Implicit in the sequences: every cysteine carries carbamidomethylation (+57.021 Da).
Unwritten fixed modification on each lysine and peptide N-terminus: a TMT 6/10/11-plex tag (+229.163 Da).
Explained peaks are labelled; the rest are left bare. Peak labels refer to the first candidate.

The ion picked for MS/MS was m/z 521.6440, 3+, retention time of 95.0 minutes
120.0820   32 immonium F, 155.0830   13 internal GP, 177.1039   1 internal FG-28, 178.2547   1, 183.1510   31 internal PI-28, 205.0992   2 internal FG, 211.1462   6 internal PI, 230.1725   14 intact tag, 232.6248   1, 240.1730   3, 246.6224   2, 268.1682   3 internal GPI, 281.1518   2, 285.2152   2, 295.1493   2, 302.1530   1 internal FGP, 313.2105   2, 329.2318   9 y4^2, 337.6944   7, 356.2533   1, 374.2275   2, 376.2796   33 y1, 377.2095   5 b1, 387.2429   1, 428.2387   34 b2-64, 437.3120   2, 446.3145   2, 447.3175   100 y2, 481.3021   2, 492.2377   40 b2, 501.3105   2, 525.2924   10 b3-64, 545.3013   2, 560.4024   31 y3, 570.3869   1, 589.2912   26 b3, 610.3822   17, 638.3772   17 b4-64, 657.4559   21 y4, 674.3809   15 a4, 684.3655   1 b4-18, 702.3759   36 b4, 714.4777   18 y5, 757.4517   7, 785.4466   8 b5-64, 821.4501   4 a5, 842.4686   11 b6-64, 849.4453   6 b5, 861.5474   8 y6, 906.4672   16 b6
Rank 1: M[Oxidation]DPIFGPIAK
Confidence in the match: almost certain, 99%
Modified residues: oxidation on M1 | Precursor error: +10.1 ppm | Matched intensity: 90% | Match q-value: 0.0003 | Protein match: Catalase-peroxidase (katG, Q24YU1) | Precursor neutral mass: 1561.910 Da

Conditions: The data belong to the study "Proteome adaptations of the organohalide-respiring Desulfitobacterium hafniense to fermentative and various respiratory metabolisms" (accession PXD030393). The origin of the sample is Desulfitobacterium hafniense DCB-2. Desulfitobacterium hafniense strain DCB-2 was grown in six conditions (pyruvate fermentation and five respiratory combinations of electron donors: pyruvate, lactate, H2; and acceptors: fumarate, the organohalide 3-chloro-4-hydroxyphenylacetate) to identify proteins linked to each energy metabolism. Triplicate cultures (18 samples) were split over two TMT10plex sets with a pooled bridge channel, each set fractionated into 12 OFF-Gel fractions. Recorded for this sample: strain: DCB-2; material: cells; extract: OFF-Gel peptide fraction; fraction: 05. Proteins were proteolysed with trypsin. Instrument: Orbitrap Fusion Lumos; fragmentation: HCD.